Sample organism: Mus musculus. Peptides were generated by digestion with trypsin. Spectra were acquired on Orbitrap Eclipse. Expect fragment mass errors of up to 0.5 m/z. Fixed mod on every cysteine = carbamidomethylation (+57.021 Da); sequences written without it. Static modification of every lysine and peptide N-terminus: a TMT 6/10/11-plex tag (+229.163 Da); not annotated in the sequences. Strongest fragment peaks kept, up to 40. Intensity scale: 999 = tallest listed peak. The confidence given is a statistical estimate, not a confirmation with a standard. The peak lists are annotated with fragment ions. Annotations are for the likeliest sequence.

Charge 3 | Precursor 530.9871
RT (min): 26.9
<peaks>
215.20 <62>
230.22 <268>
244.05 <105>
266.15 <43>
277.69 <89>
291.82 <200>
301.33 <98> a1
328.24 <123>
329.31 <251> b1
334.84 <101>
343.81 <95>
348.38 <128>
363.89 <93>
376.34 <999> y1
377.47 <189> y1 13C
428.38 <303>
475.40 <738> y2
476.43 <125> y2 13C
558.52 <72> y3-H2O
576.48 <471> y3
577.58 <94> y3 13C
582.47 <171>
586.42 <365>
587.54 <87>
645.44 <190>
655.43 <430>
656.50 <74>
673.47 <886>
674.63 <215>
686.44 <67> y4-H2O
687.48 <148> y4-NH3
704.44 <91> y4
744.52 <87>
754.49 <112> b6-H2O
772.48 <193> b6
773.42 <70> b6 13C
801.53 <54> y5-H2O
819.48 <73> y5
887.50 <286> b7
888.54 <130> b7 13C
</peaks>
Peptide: VATASLDQTVK [99%]
Chemical formula: C64[13C]8H125N15[15N]2O22
Calculated mass: 1589.9394 Da
Error: +0.0 ppm
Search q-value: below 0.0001
Species: Mus musculus
Measured neutral mass: 1589.939 Da
Residues whose order the peaks leave open: A2-L6